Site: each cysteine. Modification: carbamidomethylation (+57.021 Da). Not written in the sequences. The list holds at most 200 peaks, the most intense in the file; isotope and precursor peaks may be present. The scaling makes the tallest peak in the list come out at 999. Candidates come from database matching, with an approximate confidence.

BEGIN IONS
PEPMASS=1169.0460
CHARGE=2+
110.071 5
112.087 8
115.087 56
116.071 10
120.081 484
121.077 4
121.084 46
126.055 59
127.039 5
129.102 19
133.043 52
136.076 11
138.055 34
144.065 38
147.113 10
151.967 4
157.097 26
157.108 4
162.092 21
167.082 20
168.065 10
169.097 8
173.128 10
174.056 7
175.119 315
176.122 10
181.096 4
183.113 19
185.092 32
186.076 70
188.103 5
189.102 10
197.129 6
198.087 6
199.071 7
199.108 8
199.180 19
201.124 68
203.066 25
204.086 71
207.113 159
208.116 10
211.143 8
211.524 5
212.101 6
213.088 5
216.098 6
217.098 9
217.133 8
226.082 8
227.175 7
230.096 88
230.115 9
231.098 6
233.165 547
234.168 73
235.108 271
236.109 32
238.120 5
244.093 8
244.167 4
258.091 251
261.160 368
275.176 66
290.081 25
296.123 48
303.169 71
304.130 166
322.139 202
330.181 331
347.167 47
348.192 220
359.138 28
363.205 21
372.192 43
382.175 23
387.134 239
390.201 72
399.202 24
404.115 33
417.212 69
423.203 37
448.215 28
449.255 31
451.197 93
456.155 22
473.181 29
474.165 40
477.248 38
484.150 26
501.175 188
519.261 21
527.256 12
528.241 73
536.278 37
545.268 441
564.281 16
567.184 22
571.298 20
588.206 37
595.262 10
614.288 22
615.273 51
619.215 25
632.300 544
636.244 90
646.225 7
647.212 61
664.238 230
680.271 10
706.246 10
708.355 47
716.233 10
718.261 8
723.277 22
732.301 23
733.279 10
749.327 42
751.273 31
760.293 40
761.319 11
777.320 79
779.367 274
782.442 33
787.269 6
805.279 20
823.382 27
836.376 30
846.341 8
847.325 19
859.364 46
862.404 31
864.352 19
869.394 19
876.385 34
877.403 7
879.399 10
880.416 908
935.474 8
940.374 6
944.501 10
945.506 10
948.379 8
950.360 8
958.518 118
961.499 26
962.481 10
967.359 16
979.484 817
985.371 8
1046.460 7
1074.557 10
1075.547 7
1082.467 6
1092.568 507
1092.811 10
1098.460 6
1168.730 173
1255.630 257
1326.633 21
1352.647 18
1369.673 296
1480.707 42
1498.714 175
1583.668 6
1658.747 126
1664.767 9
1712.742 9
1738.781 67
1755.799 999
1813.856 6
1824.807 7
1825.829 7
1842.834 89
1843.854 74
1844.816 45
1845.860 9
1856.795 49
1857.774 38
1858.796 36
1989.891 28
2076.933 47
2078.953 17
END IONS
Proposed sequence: FISFSPCENYIVTFSPTGDR
P(correct): 99%
Precursor mass error: -0.4 ppm | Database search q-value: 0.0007 | Protein: Eukaryotic translation initiation factor 3 subunit B (LOC118264488, A0A2H1VIP1) | Position in protein: 255-274 | Taxon: Spodoptera frugiperda | Observed mass: 2336.077 Da | Order not fixed by the main ion series: F1-I2, G18-D19
Peak annotations: Imm-R-NH3 = 112.087 | Imm-F = 120.081 | Imm-F M+1 = 121.084 | Imm-C(cam) = 133.043 | Imm-Y = 136.076 | internal SP-CO = 157.097 | y1-H2O = 157.108 | internal SP-H2O = 167.082 | internal IS-CO = 173.128 | y1 = 175.119 | y1 M+1 = 176.122 | internal PT-H2O = 181.096 | internal IS-H2O = 183.113 | internal SP = 185.092 | internal PT = 199.108 | internal IS = 201.124 | internal SF-CO = 207.113 | internal SF-CO M+1 = 208.116 | internal EN-CO = 216.098 | internal SF-H2O = 217.098 | internal EN-H2O = 226.082 | internal PC-CO = 230.096 | internal PC-CO M+1 = 231.098 | a2 = 233.165 | a2 M+1 = 234.168 | internal SF = 235.108 | internal SF M+1 = 236.109 | internal EN = 244.093 | internal PC = 258.091 | b2 = 261.160 | internal CE = 290.081 | internal SFS-H2O = 304.130 | internal SFS = 322.139 | b3-H2O = 330.181 | y3 = 347.167 | b3 = 348.192 | internal PCE = 387.134 | y4 = 448.215 | internal SPCE = 474.165 | b4-H2O = 477.248 | internal PCEN = 501.175 | y5-H2O = 527.256 | y5-NH3 = 528.241 | y5 = 545.268 | b5-H2O = 564.281 | internal CENY = 567.184 | y6-H2O = 614.288 | y6-NH3 = 615.273 | y6 = 632.300 | internal PCENY = 664.238 | internal PCENYI = 777.320 | y7 = 779.367 | y8-H2O = 862.404 | y15-H2O²⁺ = 869.394 | y8 = 880.416 | y9 = 979.484 | y10-H2O = 1074.557 | y10-NH3 = 1075.547 | b9 = 1082.467 | y10 = 1092.568 | y11 = 1255.630 | y12-NH3 = 1352.647 | y12 = 1369.673 | y13-H2O = 1480.707 | y13 = 1498.714 | y14 = 1658.747 | y15-NH3 = 1738.781 | y15 = 1755.799 | y16-H2O = 1824.807 | y16 = 1842.834 | y17 = 1989.891 | y18 = 2076.933

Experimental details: Species listed for the study: Spodoptera frugiperda and Trichoplusia ni. The sample: strain: Sf21; material: cells; extract: tryptic peptides, high pH reversed-phase prefractionated; method: MaxQuant Andromeda peak list, HCD FTMS. The enzyme used for digestion was trypsin. Processing: isotope clusters collapsed and converted to charge 1; other peaks left as measured.